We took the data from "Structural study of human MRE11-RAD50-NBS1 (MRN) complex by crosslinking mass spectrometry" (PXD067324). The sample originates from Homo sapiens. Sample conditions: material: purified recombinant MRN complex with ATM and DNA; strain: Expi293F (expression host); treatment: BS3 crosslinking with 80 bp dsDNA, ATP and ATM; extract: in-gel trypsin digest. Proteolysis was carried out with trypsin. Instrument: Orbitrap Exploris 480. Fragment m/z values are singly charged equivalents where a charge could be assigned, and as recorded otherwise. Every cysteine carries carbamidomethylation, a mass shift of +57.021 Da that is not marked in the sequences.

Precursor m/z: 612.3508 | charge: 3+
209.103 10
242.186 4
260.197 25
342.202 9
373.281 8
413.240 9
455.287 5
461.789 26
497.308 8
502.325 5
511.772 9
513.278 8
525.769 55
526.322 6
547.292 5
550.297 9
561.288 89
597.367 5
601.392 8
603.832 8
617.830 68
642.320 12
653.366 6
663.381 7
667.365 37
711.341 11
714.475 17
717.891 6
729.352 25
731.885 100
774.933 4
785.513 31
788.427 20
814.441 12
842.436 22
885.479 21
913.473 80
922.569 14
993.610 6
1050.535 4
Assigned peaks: 209.103 (int. AH); 242.186 (y2-H2O); 260.197 (y2); 342.202 (int. LVE); 373.281 (y3); 413.240 (int. ALVE); 455.287 (int. LVEI); 461.789 (y8^2+); 497.308 (y9^2+); 502.325 (y4); 513.278 (b4); 525.769 (b9^2+); 561.288 (b10^2+); 597.367 (y11^2+); 601.392 (y5); 617.830 (b11^2+); 642.320 (b5); 667.365 (b12^2+); 711.341 (b6-H2O); 714.475 (y6); 729.352 (b6); 731.885 (b13^2+); 785.513 (y7); 788.427 (b14^2+); 814.441 (a7); 842.436 (b7); 885.479 (a8); 913.473 (b8); 922.569 (y8); 993.610 (y9); 1050.535 (b9)
Call: RENIESLAHALVEIIK - 99%
PTMs: none; Formula: C81H139N23O25; Theoretical neutral mass: 1834.0312 Da; Error: -0.4 ppm; Precursor neutral mass: 1834.031 Da; Specificity: one end was not made by the enzyme; Stretches of unproven order: R1-I4, I15-K16